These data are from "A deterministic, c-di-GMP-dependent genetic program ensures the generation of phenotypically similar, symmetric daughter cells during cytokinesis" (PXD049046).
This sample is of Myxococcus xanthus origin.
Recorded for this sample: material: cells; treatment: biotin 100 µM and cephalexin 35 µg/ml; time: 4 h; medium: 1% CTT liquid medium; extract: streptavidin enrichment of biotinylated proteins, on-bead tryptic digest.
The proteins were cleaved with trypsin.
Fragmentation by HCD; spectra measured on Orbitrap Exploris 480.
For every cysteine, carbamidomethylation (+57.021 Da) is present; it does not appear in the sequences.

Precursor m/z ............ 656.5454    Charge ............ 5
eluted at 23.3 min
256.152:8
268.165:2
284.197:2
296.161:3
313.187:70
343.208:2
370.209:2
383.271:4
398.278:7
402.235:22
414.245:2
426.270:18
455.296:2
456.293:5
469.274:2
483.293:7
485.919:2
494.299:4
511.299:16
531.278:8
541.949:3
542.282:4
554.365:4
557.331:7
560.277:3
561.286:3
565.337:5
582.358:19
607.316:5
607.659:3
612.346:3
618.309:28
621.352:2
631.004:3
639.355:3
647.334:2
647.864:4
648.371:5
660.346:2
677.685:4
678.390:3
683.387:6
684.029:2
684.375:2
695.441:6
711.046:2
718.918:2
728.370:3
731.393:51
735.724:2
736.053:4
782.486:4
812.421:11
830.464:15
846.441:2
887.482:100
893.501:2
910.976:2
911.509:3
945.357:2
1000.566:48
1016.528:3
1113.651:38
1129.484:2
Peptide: RGQGPETTIVHHAAPAPVAASVGVEYTAPAAPR
P(correct): 90%
Monoisotopic mass: 3277.6956 Da
Bond coverage: 10 of 32
Protein match: Biotin carboxyl carrier protein of acetyl-CoA carboxylase (accB, A0A7Y4IGU8)
Residues: 64-96
Peak identities:
511.299: y5
812.421: b16++
256.152: y5++
683.387: y7
607.316: b18+++
736.053: b23+++ 13C
542.282: b16+++ 13C
541.949: b16+++
631.004: b19+++
728.370: b14++
1016.528: b21-NH3++
846.441: y8
485.919: b14+++
735.724: b23+++
414.245: y4
343.208: y3
Probable co-eluting peptide: AQLLGVISEPASK, charge 2, m/z 656.88; its peaks: b3 313.187, y4 402.235, b4 426.270, b5 483.293, y5 531.278, b6 582.358, y6 618.309, b7 695.441, y7 731.393, y8 830.464, y9 887.482, y10 1000.566, y11 1113.651